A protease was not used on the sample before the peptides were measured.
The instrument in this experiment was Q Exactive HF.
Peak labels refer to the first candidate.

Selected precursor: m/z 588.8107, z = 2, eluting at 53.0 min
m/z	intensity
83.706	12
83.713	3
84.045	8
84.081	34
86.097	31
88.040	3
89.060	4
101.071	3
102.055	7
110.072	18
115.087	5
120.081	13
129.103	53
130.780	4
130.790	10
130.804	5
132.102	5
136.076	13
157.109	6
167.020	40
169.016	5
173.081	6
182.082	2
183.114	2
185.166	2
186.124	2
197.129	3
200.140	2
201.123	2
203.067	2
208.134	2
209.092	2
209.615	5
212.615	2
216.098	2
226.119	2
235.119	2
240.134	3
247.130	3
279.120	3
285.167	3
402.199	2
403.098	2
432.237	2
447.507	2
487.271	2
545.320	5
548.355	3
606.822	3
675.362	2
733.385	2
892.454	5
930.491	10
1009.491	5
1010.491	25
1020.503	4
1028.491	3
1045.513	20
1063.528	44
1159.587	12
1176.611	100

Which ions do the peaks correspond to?
132.102  y(1)
247.130  y(2)
892.454  y(7)
1020.503  y(8)
285.167  b(2)
432.237  b(3)
545.320  b(4)
930.491  b(7)
1045.513  b(8)
1028.491  b(8)-NH3
1176.611  p
84.045  imm Q-NH3
86.097  imm L/I
88.040  imm D
101.071  imm Q
120.081  imm F

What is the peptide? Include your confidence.
RQFLNRDDI
Confidence: 99%

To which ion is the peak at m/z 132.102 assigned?
The annotation at m/z 132.102 is y(1), which stands for the last residue (I), charge 1+.

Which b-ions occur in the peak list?
b2, b3, b4, b7 and b8.

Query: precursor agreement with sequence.
We calculate m/z 588.8096, so the error is +1.8 ppm.